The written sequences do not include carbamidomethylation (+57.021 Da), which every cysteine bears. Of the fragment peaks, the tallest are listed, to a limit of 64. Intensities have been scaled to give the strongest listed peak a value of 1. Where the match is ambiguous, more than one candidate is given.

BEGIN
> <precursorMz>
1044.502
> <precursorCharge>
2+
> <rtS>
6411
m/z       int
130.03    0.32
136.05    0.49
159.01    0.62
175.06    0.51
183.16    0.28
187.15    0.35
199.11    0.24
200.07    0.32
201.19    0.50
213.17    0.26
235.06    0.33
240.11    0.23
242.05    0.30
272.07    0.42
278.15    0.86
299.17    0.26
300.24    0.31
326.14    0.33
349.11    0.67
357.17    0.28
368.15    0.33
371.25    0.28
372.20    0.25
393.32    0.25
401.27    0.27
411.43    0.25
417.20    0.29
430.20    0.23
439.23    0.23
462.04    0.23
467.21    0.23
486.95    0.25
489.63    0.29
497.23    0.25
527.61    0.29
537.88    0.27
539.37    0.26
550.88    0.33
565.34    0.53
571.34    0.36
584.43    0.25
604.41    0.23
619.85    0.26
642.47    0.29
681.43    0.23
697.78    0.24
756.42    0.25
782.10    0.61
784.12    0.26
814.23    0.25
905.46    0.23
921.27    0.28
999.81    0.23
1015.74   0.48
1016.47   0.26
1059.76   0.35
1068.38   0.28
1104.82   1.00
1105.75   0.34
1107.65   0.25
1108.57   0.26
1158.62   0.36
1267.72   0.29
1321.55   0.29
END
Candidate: YNALYAAYVELHDWFGR [0.99]
Modifications: none
Calculated mass: 2086.9901 Da
Source protein: Ribulokinase (MSMEI_1673, I7F995)
Position in protein: 522-538
Taxon: Mycolicibacterium smegmatis
Measured neutral mass: 2086.989 Da
Residues whose order the peaks leave open: Y1-N2, Y5-A7, V9-D13, W14-G16
Peak labels:
m/z 159.01: immonium W
m/z 175.06: y1
m/z 278.15: b2
m/z 349.11: b3
m/z 565.34: y4
m/z 814.23: y13++
m/z 1158.62: y9
m/z 1321.55: y10

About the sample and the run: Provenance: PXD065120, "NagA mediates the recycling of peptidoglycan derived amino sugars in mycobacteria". The sample originates from Mycolicibacterium smegmatis. The sample: material: whole cells; medium: Middlebrook 7H9; time: mid-exponential phase (OD600 0.8); genotype: nagA deletion mutant. Protein cleavage by trypsin. Which instrument? Orbitrap Fusion. Low-resolution MS/MS; allow 0.5 m/z on fragment masses.